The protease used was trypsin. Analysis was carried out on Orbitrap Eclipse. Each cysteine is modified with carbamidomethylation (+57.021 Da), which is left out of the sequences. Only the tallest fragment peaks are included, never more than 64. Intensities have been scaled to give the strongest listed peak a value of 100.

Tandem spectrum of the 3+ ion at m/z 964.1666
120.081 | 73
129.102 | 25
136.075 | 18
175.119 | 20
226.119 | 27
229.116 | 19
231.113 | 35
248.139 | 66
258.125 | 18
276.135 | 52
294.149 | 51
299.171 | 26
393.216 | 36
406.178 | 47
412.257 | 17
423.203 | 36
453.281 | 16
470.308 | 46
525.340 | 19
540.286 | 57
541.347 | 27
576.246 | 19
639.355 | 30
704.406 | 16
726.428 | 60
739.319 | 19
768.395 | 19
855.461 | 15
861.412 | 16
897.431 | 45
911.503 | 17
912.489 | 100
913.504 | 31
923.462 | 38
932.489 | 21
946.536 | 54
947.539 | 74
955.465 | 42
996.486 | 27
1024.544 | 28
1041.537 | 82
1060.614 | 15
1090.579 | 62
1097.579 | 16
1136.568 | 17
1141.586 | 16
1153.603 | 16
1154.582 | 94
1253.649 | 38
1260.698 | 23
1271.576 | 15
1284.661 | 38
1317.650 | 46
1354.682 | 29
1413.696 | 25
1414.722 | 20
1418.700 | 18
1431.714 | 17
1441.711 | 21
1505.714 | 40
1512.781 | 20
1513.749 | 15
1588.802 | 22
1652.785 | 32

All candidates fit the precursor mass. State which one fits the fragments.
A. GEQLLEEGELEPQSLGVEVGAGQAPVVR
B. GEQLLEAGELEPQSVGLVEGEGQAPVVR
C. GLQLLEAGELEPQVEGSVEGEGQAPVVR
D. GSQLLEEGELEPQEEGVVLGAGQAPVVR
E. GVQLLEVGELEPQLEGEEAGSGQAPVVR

C

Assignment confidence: 0.99
Ions assigned:
175.119,y1
299.171,b3
412.257,b4
453.281,y4-NH3
470.308,y4
525.340,b5
541.347,y5
726.428,y7
855.461,y8
912.489,y9
1041.537,y10
1136.568,b11-NH3
1153.603,b11
1284.661,y13
1413.696,y14
1512.781,y15
1588.802,b15-H2O
Likely also present: QFFSTYGTVEEVFVM[Oxidation]K/2 at m/z 964.46, with b2 276.135, y2 294.149, y3 393.216, b3 423.203, y4 540.286, y5 639.355, y6 768.395, y10 1154.582, y13 1505.714, y14 1652.785